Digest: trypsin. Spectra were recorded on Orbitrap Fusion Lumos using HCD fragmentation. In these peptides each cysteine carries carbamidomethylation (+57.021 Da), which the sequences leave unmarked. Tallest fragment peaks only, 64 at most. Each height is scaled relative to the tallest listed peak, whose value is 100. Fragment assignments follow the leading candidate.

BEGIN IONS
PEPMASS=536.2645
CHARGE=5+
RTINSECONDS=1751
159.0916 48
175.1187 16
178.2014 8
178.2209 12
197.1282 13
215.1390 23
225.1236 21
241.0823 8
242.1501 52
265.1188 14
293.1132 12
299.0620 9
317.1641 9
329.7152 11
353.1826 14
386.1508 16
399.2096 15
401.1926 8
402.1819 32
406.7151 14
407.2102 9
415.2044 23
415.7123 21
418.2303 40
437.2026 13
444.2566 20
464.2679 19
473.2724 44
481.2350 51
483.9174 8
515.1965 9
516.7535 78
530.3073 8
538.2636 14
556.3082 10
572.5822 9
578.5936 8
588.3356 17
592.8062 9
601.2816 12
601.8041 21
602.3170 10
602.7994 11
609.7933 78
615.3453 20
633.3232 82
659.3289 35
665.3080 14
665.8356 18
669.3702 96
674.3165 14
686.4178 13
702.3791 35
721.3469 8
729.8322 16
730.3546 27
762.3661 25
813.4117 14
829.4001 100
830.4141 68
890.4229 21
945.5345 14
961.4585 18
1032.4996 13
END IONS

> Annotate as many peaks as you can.
159.0916 W immonium
175.1187 y1
317.1641 y5++
386.1508 internal-PCQ
399.2096 y3
437.2026 y7-NH3++
464.2679 b10-H2O++
473.2724 b10++
481.2350 y8++
516.7535 y9++
592.8062 b12-H2O++
601.2816 y10-NH3++
601.8041 b12++
609.7933 y10++
633.3232 y5
665.3080 y11-H2O++
665.8356 b13++
674.3165 y11++
686.4178 b7
721.3469 b14-H2O++
729.8322 y12-NH3++
730.3546 b14++
762.3661 y6
890.4229 y7
945.5345 b10
961.4585 y8
1032.4996 y9

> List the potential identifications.
GKKATTVTGTPCQEWAAQEPHSHR [99%]

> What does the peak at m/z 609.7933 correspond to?
mz=609.7933; ion=y10++; description=the last 10 residues (WAAQEPHSHR), charge 2+

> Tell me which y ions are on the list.
y1, y3, y5, y6, y7, y8, y9, y10 and y11.

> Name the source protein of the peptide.
Plasminogen (PLG, P12545), residues 491 to 514.